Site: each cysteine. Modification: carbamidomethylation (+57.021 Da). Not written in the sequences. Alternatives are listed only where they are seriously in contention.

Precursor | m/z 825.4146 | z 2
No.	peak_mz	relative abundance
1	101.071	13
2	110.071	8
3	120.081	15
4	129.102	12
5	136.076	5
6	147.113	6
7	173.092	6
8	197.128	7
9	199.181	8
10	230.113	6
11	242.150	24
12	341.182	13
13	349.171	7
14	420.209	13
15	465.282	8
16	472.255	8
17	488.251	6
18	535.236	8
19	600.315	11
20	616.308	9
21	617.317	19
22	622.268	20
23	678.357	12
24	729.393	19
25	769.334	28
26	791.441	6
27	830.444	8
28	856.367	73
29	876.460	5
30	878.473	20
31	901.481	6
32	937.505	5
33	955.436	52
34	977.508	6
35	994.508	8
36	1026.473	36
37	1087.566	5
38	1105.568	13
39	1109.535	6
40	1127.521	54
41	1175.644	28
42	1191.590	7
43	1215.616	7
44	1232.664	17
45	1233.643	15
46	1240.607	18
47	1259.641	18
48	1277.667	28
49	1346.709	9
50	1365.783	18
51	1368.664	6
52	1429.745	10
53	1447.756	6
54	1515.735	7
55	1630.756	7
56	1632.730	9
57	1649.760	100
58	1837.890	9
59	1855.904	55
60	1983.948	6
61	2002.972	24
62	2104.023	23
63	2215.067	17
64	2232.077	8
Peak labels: 678.357 is y6 | 791.441 is y7 | 878.473 is y8 | 1175.644 is y11 | 1232.664 is y12 | 1447.756 is y15 | 1429.745 is y15-18 | 120.081 is immonium F
Best hit: DSSGAGPSLSLGFEIGR
ID confidence: good
Modifications: none
Chemical formula: C70H112N20O26
Mass error: +5.4 ppm
Explained intensity: 11%
Cleavages seen: 6 of 16
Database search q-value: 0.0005

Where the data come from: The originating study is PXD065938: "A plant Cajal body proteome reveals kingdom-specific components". The specimen is from Nicotiana benthamiana. Recorded for this sample: material: leaf nuclear fractions and isolated Cajal bodies; extract: fluorescence-activated sorted nuclei and particles, crosslink reversed; method: label-free, Orbitrap Exploris 480, top20 HCD; pooled peak list. Digest: trypsin. Processing: isotope clusters collapsed and converted to charge 1; other peaks left as measured.